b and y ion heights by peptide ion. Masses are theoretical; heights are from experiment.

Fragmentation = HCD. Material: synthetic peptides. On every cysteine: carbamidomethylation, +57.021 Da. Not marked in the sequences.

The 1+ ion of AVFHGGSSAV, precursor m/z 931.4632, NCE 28
[455.240]=71 b_4
[477.230]=11 y_6
[512.262]=45 b_5
[569.283]=37 b_6
[614.289]=100 y_7
[656.315]=38 b_7
[743.347]=32 b_8
[761.358]=71 y_8
[814.384]=54 b_9

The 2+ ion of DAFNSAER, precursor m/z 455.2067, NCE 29
[175.119]=15 y_1
[187.071]=27 b_2
[304.162]=7 y_2
[334.140]=4 b_3
[362.175]=4 y_6++
[375.199]=13 y_3
[462.231]=54 y_4
[576.274]=100 y_5
[723.342]=67 y_6
[794.379]=1 y_7

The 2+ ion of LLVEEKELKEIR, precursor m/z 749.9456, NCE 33
[175.119]=23 y_1
[227.175]=100 b_2
[288.203]=62 y_2
[326.244]=15 b_3
[417.246]=17 y_3
[455.286]=9 b_4
[458.285]=12 y_7++
[522.806]=17 y_8++
[545.341]=22 y_4
[584.329]=5 b_5
[587.327]=31 y_9++
[636.862]=93 y_10++
[658.425]=33 y_5
[693.404]=40 y_11++
[712.424]=3 b_6
[787.467]=54 y_6
[841.467]=11 b_7
[915.562]=51 y_7
[954.551]=6 b_8
[1044.605]=50 y_8
[1082.646]=1 b_9
[1173.647]=70 y_9
[1211.688]=8 b_10
[1272.716]=51 y_10
[1324.772]=3 b_11
[1385.800]=3 y_11

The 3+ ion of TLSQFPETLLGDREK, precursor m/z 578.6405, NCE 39
[147.113]=16 y_1
[215.139]=52 b_2
[302.171]=4 b_3
[359.198]=6 y_6++
[415.740]=3 y_7++
[432.257]=42 y_3
[466.264]=3 y_8++
[530.785]=6 y_9++
[547.283]=7 y_4
[577.298]=4 b_5
[579.312]=49 y_10++
[604.305]=93 y_5
[652.846]=14 y_11++
[717.389]=78 y_6
[830.473]=32 y_7
[931.521]=49 y_8
[1060.563]=28 y_9
[1157.616]=100 y_10
[1304.684]=17 y_11

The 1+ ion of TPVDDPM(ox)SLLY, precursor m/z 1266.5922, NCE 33
[199.108]=17 b_2
[295.165]=5 y_2
[298.176]=16 b_3
[413.203]=23 b_4
[528.230]=100 b_5
[625.283]=11 b_6
[739.370]=46 y_6
[772.318]=22 b_7
[859.350]=19 b_8
[972.434]=17 b_9
[1085.518]=8 b_10

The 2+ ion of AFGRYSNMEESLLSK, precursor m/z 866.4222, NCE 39
[147.113]=47 y_1
[219.113]=8 b_2
[234.145]=100 y_2
[347.229]=28 y_3
[398.690]=2 b_7++
[432.235]=19 b_4
[460.313]=4 y_4
[464.211]=7 b_8++
[528.732]=15 b_9++
[547.345]=6 y_5
[593.253]=4 b_10++
[595.299]=7 b_5
[676.388]=3 y_6
[682.331]=9 b_6
[796.374]=39 b_7
[927.414]=37 b_8
[1056.457]=50 b_9
[1185.499]=37 b_10
[1272.531]=51 b_11
[1385.615]=28 b_12
[1498.699]=4 b_13

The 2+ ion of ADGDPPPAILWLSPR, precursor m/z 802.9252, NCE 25
[187.071]=2 b_2
[272.172]=1 y_2
[359.120]=6 b_4
[359.204]=3 y_3
[456.173]=5 b_5
[472.288]=1 y_4
[526.816]=2 y_9++
[553.225]=2 b_6
[575.343]=8 y_10++
[623.869]=100 y_11++
[658.367]=3 y_5
[771.451]=4 y_6
[834.399]=2 b_9
[884.535]=1 y_7
[947.483]=1 b_10
[1052.625]=5 y_9
[1149.678]=10 y_10
[1246.731]=8 y_11

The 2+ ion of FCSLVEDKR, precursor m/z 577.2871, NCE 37
[175.119]=32 y_1
[303.214]=100 y_2
[308.106]=21 b_2
[323.680]=3 y_5++
[380.222]=1 y_6++
[395.138]=11 b_3
[418.241]=11 y_3
[423.738]=2 y_7++
[503.753]=7 y_8++
[547.283]=20 y_4
[646.352]=36 y_5
[759.436]=24 y_6
[846.468]=85 y_7
[1006.499]=13 y_8

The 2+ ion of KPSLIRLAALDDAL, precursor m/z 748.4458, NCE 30
[132.102]=9 y_1
[203.139]=11 y_2
[226.155]=23 b_2
[313.187]=4 b_3
[426.271]=5 b_4
[433.193]=5 y_4
[440.292]=3 b_8++
[475.811]=7 b_9++
[532.353]=21 b_10++
[546.277]=4 y_5
[589.866]=33 b_11++
[647.380]=100 b_12++
[682.898]=81 b_13++
[684.398]=10 y_13++
[879.577]=11 b_8
[950.615]=10 b_9
[957.536]=6 y_9
[1063.699]=8 b_10
[1070.620]=7 y_10
[1178.726]=7 b_11
[1183.704]=5 y_11
[1270.737]=23 y_12
[1293.753]=9 b_12
[1367.789]=33 y_13